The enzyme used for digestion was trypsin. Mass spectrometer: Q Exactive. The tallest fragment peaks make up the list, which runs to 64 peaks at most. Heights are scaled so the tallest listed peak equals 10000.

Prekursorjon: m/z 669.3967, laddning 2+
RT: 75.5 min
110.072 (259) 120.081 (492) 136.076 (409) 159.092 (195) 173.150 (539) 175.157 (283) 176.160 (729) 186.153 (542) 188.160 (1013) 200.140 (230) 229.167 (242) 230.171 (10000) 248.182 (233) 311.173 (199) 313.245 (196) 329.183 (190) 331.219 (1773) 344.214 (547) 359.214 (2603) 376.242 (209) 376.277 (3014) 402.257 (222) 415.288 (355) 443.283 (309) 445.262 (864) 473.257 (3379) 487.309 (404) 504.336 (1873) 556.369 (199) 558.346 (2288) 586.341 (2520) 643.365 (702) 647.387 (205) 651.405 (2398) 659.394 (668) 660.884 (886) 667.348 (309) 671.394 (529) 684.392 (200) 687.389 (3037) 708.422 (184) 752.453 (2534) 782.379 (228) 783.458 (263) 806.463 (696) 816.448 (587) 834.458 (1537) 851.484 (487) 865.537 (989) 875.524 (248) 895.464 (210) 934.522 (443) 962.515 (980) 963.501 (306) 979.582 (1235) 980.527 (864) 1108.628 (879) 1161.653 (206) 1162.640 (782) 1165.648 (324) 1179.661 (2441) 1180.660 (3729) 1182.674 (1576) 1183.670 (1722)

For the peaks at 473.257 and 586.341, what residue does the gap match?
The gap comes to 113.084. The residue that fits is leucine or isoleucine (L/I), residue mass 113.084.

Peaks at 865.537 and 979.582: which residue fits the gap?
The gap is 114.045, which matches asparagine (N), residue mass 114.043.

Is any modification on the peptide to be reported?
Modified: yes (a TMT 6/10/11-plex tag on the N-terminus and a TMT 6/10/11-plex tag on K7).

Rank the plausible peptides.
[TMT6plex]-ENLTFQK[TMT6plex], very high, 99%

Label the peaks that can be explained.
120.08 imm. F; 230.17 intact tag; 311.17 int(NLT-H2O); 329.18 int(NLT); 331.22 a1; 359.21 b1; 376.28 y1; 445.26 a2; 473.26 b2; 487.31 y2-NH3; 504.34 y2; 558.35 a3; 586.34 b3; 651.41 y3; 659.39 a4; 660.88 parent-NH3²⁺; 687.39 b4; 752.45 y4; 806.46 a5; 816.45 b5-H2O; 834.46 b5; 865.54 y5; 934.52 a6; 962.52 b6; 979.58 y6